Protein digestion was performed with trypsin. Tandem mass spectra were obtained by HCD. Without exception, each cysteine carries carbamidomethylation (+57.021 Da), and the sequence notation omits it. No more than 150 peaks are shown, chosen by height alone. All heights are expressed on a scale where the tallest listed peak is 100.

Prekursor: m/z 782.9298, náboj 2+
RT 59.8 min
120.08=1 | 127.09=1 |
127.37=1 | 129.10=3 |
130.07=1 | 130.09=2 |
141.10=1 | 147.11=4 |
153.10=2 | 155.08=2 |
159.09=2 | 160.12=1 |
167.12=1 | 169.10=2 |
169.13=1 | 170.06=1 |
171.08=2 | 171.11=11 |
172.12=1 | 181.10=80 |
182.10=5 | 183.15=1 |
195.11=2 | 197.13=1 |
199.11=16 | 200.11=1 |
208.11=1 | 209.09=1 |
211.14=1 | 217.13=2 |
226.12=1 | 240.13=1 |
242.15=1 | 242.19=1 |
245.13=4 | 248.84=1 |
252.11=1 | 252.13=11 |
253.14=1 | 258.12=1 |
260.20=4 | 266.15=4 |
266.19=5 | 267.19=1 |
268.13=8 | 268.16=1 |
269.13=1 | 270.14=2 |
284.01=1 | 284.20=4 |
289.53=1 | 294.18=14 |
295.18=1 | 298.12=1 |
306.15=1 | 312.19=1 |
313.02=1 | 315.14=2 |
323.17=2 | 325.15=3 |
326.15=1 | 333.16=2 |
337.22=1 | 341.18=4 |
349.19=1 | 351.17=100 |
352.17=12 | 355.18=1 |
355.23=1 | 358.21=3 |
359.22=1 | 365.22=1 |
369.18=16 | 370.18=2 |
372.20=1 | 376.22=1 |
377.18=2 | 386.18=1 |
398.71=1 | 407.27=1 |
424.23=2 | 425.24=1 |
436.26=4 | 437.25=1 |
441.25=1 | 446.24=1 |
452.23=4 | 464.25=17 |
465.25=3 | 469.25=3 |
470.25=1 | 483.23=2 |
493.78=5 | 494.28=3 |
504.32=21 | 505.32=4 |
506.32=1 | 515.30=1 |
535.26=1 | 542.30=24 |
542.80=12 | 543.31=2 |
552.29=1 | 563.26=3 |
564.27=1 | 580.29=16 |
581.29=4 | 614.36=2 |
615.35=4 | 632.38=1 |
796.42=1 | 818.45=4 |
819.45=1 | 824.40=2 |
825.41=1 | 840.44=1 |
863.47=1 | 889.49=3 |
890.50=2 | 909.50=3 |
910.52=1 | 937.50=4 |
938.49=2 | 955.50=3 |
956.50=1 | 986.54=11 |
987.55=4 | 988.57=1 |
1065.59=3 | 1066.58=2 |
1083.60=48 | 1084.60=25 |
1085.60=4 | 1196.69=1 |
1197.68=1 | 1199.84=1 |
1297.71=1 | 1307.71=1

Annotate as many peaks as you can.
y1+ +K (147.11) | y2+ +L (260.20) | y3+ +F (407.27) | y4+ +P (504.32) | y5+ +Q (632.38) | y6+ +W (818.45) | y7+ +A (889.49) | y8+ +P (986.54) | y8++ (493.78) | y9+ +P (1083.60) | y9++ (542.30) | y10+ +L (1196.69) | b2+ +(+42.01)-GA (171.08) | b3+ +P (268.13) | b4+ +T (369.18) | y1-H2O+ (129.10) | y1-NH3+ (130.09) | y2-H2O+ (242.19) | y5-NH3+ (615.35) | b4-H2O+ (351.17) | b5-H2O+ (464.25) | a3+ (240.13) | a4+ (341.18) | internal AP-CO (141.10) | internal PP-CO (167.12) | internal AP (169.10) | internal PT-CO (171.11) | internal PT-H2O (181.10) | internal LP-CO (183.15) | internal PP (195.11) | internal PT (199.11) | internal LP (211.14) | internal PF-CO (217.13) | internal QP (226.12) | internal PF (245.13) | internal APT-H2O (252.13) | internal AW (258.12) | internal PPA (266.15) | internal APT (270.14) | internal PTL-H2O (294.18) | internal PTL (312.19) | internal WQ (315.14) | internal PAW (355.18) | internal PFL (358.21) | internal AWQ (386.18) | internal PPAW (452.23) | internal PAWQ (483.23) | internal PPAWQ (580.29) | imm(F) (120.08) | imm(W) (159.09) | internal PT-CO iso1 (172.12) | internal PT-H2O iso1 (182.10) | internal PT iso1 (200.11) | internal APT-H2O iso1 (253.14) | b3+ iso1 (269.13) | internal PTL-H2O iso1 (295.18) | b4-H2O+ iso1 (352.17) | internal PFL iso1 (359.22) | b4+ iso1 (370.18) | b5-H2O+ iso1 (465.25) | y8++ iso1 (494.28) | y4+ iso1 (505.32) | y4+ iso2 (506.32) | y9++ iso1 (542.80) | y9++ iso2 (543.31) | internal PPAWQ iso1 (581.29) | y6+ iso1 (819.45) | y7+ iso1 (890.50) | y8+ iso1 (987.55) | y9+ iso1 (1084.60) | y9+ iso2 (1085.60)

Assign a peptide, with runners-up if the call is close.
(+42.01)-GAPTLPPAWQPFLK [99%]